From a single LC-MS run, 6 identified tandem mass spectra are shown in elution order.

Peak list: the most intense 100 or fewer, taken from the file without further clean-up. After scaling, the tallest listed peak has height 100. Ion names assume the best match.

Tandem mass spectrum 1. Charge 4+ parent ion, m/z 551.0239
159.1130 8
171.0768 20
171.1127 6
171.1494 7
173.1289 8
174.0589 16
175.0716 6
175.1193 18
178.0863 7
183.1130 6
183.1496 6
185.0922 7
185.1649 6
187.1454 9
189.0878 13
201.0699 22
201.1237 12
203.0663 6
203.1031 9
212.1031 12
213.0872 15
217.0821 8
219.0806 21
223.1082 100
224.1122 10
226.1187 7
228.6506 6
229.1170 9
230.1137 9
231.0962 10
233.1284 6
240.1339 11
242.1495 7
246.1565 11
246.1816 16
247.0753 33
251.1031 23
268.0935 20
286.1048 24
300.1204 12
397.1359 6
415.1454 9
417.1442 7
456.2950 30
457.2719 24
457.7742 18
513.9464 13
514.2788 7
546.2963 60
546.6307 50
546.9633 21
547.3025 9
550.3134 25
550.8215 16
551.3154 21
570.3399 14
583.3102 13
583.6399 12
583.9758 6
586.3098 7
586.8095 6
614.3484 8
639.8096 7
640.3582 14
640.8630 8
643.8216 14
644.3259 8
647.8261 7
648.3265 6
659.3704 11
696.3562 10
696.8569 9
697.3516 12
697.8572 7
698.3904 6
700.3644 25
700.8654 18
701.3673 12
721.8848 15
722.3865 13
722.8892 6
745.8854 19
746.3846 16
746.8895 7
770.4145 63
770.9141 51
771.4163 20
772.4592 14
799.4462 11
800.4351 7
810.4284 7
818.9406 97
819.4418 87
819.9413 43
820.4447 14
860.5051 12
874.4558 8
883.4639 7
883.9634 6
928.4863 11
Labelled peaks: y2 = 246.18; y10 2+ = 640.36; y11 2+ = 721.88; y12 2+ = 770.41; y12 3+ = 513.95; y13 2+ = 818.94; y13 3+ = 546.30; y14 2+ = 883.46; b2 = 247.08; y13-NH3 2+ = 810.43; y14-H2O 2+ = 874.46; b4-H2O = 417.14; a2 = 219.08; internal-PPYSQK = 701.37; y12 3+ M+1 = 514.28; y13 3+ M+1 = 546.63; y13 3+ M+2 = 546.96; y13 3+ M+3 = 547.30; y10 2+ M+1 = 640.86; y11 2+ M+1 = 722.39; y11 2+ M+2 = 722.89; y12 2+ M+1 = 770.91; y12 2+ M+2 = 771.42; y13 2+ M+1 = 819.44; y13 2+ M+2 = 819.94; y13 2+ M+3 = 820.44; y14 2+ M+1 = 883.96
Plausible peptides: {"MDSTEPPYSQKRYEEIVK picked at isotope +1": "high, 90%"}
Formula: C96H150N24O33S
Monoisotopic mass: 2199.0518 Da
Intensity explained: 43%
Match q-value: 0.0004
Observed mass: 2200.066 Da (M+1 peak)
Order not shown by the fragments: M1-D2, S3-T4, S9-I16, V17-K18

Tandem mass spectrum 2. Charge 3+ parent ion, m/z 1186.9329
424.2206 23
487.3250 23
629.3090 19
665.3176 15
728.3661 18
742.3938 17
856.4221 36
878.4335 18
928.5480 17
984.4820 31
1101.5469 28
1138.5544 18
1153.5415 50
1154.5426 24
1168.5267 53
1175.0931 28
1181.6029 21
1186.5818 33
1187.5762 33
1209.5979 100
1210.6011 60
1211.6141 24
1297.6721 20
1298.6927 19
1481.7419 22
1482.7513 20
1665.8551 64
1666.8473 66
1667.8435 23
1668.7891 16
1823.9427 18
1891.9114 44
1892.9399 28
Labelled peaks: y4 = 487.33; y10 = 1101.55; y12 = 1297.67; y14 = 1481.74; y16 = 1665.86; y18 = 1823.94; b5 = 629.31; b6 = 728.37; b7 = 856.42; b8 = 984.48; b10 = 1138.55; b11 = 1209.60; b18 = 1891.91; a11 = 1181.60; internal-PPTQ = 424.22; b11 M+1 = 1210.60; b11 M+2 = 1211.61; y14 M+1 = 1482.75; y16 M+1 = 1666.85; y16 M+2 = 1667.84
Plausible peptides: {"RQESQVQQGPAPPTQTSAPSPSPVGAQNEDLQVK picked at isotope +2": "high, 90%"}
Formula: C149H242N46O55
Monoisotopic mass: 3555.7554 Da
Intensity explained: 66%
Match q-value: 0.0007
Observed mass: 3557.777 Da (M+2 peak)
Order not shown by the fragments: R1-Q5, G9-P10, P12-T16, S17-A18, P19-S20, P21-S22, P23-V24, G25-D30, L31-K34

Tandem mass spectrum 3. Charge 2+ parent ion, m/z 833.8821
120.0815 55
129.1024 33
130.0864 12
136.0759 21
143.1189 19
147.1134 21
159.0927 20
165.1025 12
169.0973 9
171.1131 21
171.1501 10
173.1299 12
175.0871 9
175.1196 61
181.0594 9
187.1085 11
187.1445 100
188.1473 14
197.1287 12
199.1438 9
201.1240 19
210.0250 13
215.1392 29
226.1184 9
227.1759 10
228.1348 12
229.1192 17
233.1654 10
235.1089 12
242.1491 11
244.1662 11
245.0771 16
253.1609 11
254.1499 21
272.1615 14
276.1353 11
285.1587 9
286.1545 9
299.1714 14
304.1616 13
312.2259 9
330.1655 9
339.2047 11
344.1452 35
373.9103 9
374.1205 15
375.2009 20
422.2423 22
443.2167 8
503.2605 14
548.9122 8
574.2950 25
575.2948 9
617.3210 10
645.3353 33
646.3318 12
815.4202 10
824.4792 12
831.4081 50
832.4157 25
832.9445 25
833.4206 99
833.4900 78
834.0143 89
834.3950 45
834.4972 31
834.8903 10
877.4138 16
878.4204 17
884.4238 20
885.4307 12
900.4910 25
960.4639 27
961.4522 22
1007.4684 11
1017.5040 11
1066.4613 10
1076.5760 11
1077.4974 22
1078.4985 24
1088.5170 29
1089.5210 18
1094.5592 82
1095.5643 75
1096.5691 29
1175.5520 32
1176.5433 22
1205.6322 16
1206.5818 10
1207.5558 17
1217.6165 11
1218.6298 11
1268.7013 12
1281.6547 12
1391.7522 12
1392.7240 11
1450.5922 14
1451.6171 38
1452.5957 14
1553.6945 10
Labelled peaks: y1 = 175.12; y2 = 304.16; y3 = 375.20; y4 = 503.26; y5 = 574.30; y6 = 645.34; y7 = 831.41; y8 = 960.46; y9 = 1088.52; y10 = 1175.55; b2 = 229.12; b3 = 344.15; y2-H2O = 286.15; a2 = 201.12; immonium F = 120.08; immonium W = 159.09; y5 M+1 = 575.29; y7 M+1 = 832.42; y9 M+1 = 1089.52
Plausible peptides: {"IDDFSQEWAAQAER picked at isotope +1": "very high, 99%"}
Formula: C72H104N20O26
Monoisotopic mass: 1664.7431 Da
Intensity explained: 24%
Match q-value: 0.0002
Observed mass: 1665.750 Da (M+1 peak)
Order not shown by the fragments: I1-D2

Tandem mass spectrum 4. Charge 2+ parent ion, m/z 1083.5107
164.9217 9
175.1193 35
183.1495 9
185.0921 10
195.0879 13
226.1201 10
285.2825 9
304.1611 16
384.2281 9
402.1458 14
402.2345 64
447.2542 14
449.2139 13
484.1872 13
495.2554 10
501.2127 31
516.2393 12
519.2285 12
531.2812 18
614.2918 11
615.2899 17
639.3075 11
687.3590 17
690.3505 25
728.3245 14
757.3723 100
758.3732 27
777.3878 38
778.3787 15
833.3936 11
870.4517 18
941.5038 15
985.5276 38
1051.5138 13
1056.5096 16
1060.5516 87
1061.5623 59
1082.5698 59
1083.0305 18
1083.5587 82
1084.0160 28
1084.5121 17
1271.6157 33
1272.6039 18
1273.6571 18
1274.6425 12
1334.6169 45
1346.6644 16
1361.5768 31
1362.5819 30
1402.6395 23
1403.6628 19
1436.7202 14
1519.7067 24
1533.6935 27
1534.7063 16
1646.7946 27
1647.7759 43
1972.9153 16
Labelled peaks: y4 = 402.23; y5 = 531.28; y7 = 757.37; y8 = 870.45; y9 = 941.50; y10 = 1056.51; y13 = 1271.62; y14 = 1402.64; y15 = 1533.69; y16 = 1646.79; b5 = 519.23; y4-H2O = 384.23; b4-H2O = 402.15; b5-H2O = 501.21; b6-H2O = 614.29; b6-NH3 = 615.29; y7 M+1 = 758.37; y15 M+1 = 1534.71
Plausible peptides: {"NGM[Oxidation]TVLMMGSADALPEEPSAK picked at isotope +1": "very high, 99%"}
Formula: C89H149N23O33S3
Monoisotopic mass: 2163.9850 Da
Intensity explained: 32%
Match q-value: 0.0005
Observed mass: 2165.007 Da (M+1 peak)
Order not shown by the fragments: N1-V5, G9-A11, P15-E16, P18-K21

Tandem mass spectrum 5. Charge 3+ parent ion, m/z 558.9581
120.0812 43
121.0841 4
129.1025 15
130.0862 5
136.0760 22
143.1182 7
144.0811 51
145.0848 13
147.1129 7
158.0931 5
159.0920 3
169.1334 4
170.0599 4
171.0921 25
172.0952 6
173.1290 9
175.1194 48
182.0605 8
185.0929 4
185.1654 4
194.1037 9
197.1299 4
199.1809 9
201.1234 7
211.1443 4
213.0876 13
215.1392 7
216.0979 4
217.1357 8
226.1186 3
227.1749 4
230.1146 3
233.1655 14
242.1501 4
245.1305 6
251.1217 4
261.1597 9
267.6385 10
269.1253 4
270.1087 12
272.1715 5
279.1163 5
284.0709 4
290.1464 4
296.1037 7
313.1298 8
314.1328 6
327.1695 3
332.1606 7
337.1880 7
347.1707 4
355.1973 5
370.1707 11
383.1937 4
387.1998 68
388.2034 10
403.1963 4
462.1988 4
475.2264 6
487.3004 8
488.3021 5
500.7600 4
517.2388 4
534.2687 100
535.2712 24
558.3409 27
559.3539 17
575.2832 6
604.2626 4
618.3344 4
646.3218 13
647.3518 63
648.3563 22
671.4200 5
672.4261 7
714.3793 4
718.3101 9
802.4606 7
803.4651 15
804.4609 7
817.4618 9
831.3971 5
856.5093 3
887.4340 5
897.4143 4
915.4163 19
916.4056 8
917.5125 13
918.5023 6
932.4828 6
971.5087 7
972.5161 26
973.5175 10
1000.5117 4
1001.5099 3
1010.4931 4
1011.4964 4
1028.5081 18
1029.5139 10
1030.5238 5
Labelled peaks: y1 = 175.12; y2 = 290.15; y3 = 387.20; y3 2+ = 194.10; y4 = 534.27; y4 2+ = 267.64; y5 = 647.35; y7 = 817.46; y8 = 932.48; b3 = 462.20; b4 = 575.28; b5 = 646.32; b8 = 915.42; b9 = 1028.51; y1-NH3 = 158.09; y3-NH3 = 370.17; y4-NH3 = 517.24; b2-H2O = 226.12; b8-H2O = 897.41; b9-H2O = 1010.49; a8 = 887.43; a9 = 1000.51; internal-PD-CO = 185.09; internal-LI-CO = 199.18; internal-PD = 213.09; internal-FP-CO = 217.14; internal-LI = 227.17; internal-IF-CO = 233.17; internal-FP = 245.13; internal-IF = 261.16; internal-PDG = 270.11; internal-W[Dioxidation]L = 332.16; internal-KW[Dioxidation] = 347.17; internal-PDGL = 383.19; internal-W[Dioxidation]LA = 403.20; immonium F = 120.08; immonium W = 159.09; immonium F M+1 = 121.08; y3 M+1 = 388.20; y4 M+1 = 535.27; y5 M+1 = 648.36; a9 M+1 = 1001.51; b9-H2O M+1 = 1011.50; b9 M+1 = 1029.51; b9 M+2 = 1030.52
Plausible peptides: {"DKW[Dioxidation]LAPDGLIFPDR": "high, 90%"}
Formula: C77H115N19O23
Monoisotopic mass: 1673.8413 Da
Intensity explained: 57%
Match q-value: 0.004
Observed mass: 1673.852 Da
Order not shown by the fragments: D1-W3

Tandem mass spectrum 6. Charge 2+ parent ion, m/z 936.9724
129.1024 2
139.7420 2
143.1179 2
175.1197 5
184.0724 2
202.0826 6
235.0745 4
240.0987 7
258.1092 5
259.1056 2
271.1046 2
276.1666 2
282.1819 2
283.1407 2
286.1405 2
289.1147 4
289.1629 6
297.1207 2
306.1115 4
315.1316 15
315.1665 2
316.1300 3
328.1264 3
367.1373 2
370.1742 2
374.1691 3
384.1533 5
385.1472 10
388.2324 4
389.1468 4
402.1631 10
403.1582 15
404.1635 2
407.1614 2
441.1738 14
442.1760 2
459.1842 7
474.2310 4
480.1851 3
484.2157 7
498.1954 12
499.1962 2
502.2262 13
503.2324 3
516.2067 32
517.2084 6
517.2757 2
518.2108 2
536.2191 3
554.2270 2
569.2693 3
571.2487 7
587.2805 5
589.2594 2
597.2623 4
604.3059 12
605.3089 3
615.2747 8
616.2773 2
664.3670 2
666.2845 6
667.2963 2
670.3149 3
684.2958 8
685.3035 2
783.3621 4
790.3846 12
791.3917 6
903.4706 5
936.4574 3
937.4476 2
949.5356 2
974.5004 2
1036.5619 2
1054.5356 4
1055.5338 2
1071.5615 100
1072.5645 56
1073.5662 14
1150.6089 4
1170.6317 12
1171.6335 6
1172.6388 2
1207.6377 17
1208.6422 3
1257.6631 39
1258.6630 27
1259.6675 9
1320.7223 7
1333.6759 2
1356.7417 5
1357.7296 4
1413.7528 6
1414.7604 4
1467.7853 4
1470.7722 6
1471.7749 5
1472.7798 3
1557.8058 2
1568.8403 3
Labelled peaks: y1 = 175.12; y2 = 289.16; y3 = 388.23; y4 = 517.28; y5 = 604.31; y6 = 790.38; y7 = 903.47; y8 = 974.50; y9 = 1071.56; y10 = 1170.63; y11 = 1257.66; y12 = 1356.74; y13 = 1413.75; y14 = 1470.77; y15 = 1557.81; b2 = 202.08; b3 = 259.11; b4 = 316.13; b5 = 403.16; y5-NH3 = 587.28; y9-NH3 = 1054.54; b2-H2O = 184.07; b5-H2O = 385.15; internal-PAL = 282.18; internal-SGGS = 289.11; b5 M+1 = 404.16; y5 M+1 = 605.31; y6 M+1 = 791.39; y9-NH3 M+1 = 1055.53; y9 M+1 = 1072.56; y9 M+2 = 1073.57; y10 M+1 = 1171.63; y10 M+2 = 1172.64; y11 M+1 = 1258.66; y11 M+2 = 1259.67; y13 M+1 = 1414.76; y14 M+1 = 1471.77; y14 M+2 = 1472.78
Plausible peptides: {"[Carbamyl]-ASGGSGGVSVPALWSEVNR": "high, 85%", "other": "very low, 15%"}
Formula: C79H125N25O28
Monoisotopic mass: 1871.9126 Da
Intensity explained: 57%
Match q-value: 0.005
Observed mass: 1871.930 Da
Order not shown by the fragments: A1-S2

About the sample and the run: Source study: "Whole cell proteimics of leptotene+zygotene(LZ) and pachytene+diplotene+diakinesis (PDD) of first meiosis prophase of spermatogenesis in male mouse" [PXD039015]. Sample: Mus musculus. The protease here was trypsin. Instrument: Q Exactive Plus (fragmentation by HCD).